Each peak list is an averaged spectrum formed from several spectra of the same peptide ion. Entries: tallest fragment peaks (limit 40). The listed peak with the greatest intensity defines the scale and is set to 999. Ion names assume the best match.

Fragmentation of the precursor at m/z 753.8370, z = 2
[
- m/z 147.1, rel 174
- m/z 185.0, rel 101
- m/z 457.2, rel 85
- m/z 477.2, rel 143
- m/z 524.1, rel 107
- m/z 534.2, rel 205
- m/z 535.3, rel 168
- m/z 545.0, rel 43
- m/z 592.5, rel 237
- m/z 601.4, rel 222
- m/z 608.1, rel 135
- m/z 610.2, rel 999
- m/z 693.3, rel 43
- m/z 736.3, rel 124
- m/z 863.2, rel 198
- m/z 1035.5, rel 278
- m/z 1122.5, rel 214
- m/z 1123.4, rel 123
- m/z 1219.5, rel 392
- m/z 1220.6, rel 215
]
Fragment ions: 147.1 y1 +K, 477.2 y4 +DSQ, 534.2 y5 +G, 863.2 y8 +NQS, 1035.5 y10 +TA, 1122.5 y11 +S, 1219.5 y12 +P, 610.2 y12²⁺, 601.4 y12-H2O²⁺, 545.0 a6, 1123.4 y11 M+1, 1220.6 y12 M+1
Proposed peptides:
- ESAPSTANQSGDSQK (almost certain)
Elemental formula: C58H95N19O28
Calculated mass: 1505.6594 Da
Residues whose order the peaks leave open: E1-A3, T6-A7, N8-S10, D12-Q14

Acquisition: The sample derives from Zea mays. Spectra were acquired by HCD fragmentation. Fragment masses are of low resolution, good to about 0.5 m/z.